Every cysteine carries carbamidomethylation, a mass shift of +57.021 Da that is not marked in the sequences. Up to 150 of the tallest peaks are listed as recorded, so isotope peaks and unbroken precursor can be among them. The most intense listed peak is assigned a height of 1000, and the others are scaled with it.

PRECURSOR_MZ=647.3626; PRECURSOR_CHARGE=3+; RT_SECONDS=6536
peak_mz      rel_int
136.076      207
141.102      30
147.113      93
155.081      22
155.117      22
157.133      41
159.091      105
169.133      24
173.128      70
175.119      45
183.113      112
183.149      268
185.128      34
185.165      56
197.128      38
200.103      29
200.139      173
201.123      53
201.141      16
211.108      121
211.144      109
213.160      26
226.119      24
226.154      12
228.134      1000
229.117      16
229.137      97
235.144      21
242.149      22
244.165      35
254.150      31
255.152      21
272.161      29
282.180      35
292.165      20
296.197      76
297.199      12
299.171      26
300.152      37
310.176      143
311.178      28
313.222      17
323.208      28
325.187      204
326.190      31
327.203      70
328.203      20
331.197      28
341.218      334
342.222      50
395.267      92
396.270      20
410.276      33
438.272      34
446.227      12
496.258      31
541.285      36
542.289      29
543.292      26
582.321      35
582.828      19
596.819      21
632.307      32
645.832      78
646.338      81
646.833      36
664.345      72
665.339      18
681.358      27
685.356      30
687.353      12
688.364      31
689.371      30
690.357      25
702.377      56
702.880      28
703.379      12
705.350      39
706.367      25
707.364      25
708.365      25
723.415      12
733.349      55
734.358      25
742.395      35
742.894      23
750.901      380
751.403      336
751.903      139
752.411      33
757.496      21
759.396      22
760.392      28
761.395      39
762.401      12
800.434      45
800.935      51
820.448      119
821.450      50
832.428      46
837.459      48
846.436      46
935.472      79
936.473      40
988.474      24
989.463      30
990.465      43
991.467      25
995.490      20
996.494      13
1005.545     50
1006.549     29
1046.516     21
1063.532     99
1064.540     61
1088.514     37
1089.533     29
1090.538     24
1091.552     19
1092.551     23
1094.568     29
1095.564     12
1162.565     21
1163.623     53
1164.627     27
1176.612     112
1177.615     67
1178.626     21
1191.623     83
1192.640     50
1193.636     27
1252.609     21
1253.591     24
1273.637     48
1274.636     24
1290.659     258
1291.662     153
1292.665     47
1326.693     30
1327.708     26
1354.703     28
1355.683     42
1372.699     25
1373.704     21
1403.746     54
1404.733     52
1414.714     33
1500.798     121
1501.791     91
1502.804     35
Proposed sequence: INLVPINLQDRPAWYK
Est. probability: 0.99
Chemical formula: C91H142N24O23
Precursor error: -1.0 ppm
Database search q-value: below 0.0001
Assigned peaks:
* 147.113 = y1
* 310.176 = y2
* 496.258 = y3
* 664.345 = y5
* 820.448 = y6
* 935.472 = y7
* 1063.532 = y8
* 1176.612 = y9
* 1290.659 = y10
* 1403.746 = y11
* 702.377 = y11^2+
* 1500.798 = y12
* 750.901 = y12^2+
* 800.434 = y13^2+
* 228.134 = b2
* 341.218 = b3
* 292.165 = y2-H2O
* 1273.637 = y10-NH3
* 742.395 = y12-NH3^2+
* 211.108 = b2-NH3
* 323.208 = b3-H2O
* 200.139 = a2
* 313.222 = a3
* 169.133 = VP-CO internal
* 183.149 = PI-CO internal
* 185.165 = LV-CO internal
* 197.128 = VP internal
* 211.144 = PI internal
* 213.160 = LV internal
* 242.149 = LQ internal
* 325.187 = PIN internal
* 327.203 = NLV internal
* 438.272 = PINL internal
* 681.358 = PINLQD internal
* 136.076 = imm. Y
* 159.091 = imm. W
* 201.141 = a2 13C
* 229.137 = b2 13C
* 311.178 = y2 13C
* 326.190 = PIN internal 13C
* 328.203 = NLV internal 13C
* 342.222 = b3 13C
* 702.880 = y11^2+ 13C
* 703.379 = y11^2+ 13C2
* 742.894 = y12-NH3^2+ 13C
* 751.403 = y12^2+ 13C
* 751.903 = y12^2+ 13C2
* 752.411 = y12^2+ 13C3
* 800.935 = y13^2+ 13C
* 821.450 = y6 13C
* 936.473 = y7 13C
* 1064.540 = y8 13C
* 1177.615 = y9 13C
* 1178.626 = y9 13C2
* 1274.636 = y10-NH3 13C
* 1291.662 = y10 13C
* 1292.665 = y10 13C2
* 1501.791 = y12 13C
* 1502.804 = y12 13C2
Further peaks fit a co-eluting peptide: KAQVEEFYVITWDSPK, charge 3, m/z 647.33; its peaks: y2 244.165, y3 331.197, y4 446.227, y5 632.307, b6 685.356, y6 733.349, y7 846.436

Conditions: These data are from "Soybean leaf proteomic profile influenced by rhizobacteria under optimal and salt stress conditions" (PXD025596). Sample from Glycine max. The proteins had been digested by trypsin. For these measurements the instrument was Q Exactive HF.